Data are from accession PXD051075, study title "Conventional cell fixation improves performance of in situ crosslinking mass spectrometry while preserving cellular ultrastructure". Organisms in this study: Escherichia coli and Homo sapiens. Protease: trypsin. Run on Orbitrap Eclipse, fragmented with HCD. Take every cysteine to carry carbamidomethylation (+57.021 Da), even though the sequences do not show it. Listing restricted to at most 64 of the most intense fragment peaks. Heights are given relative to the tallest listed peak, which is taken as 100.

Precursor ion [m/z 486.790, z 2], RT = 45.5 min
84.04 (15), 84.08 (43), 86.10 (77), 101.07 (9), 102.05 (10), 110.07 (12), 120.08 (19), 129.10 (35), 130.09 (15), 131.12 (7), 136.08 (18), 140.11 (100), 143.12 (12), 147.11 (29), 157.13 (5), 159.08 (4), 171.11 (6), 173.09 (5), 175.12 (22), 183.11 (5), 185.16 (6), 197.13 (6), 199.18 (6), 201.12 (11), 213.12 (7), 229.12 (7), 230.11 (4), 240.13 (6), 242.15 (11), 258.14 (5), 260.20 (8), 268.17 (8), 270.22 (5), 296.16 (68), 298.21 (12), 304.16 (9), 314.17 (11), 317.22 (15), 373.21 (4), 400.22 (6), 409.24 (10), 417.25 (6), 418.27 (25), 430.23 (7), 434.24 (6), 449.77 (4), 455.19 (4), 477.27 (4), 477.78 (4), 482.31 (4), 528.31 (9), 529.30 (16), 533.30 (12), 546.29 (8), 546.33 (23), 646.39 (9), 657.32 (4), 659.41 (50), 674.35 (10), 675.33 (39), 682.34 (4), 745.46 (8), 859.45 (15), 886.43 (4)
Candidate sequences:
- EK(prop)IQTGLK: 90%
Modifications: propionylation on K2; Chemical formula: C43H77N11O14; Intensity explained: 57%; Bond coverage: 6 of 7; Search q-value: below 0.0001
Ion assignments: y1 147.11, y2 260.20, y3 317.22, y4 418.27, y5 546.33, y6 659.41, b2 314.17, y1-H2O 129.10, y1-NH3 130.09, y4-NH3²⁺ 201.12, y5-H2O 528.31, y5-NH3 529.30, b2-H2O 296.16, b3-H2O 409.24, a1 102.05, GL-CO internal 143.12, TG internal 159.08, GL internal 171.11, QT internal 230.11, IQ internal 242.15, K(prop)I-CO internal 270.22, K(prop)I internal 298.21, IQTG internal 400.22, immonium E-H2O 84.04, immonium K-NH3 84.08, immonium L/I 86.10, immonium Q 101.07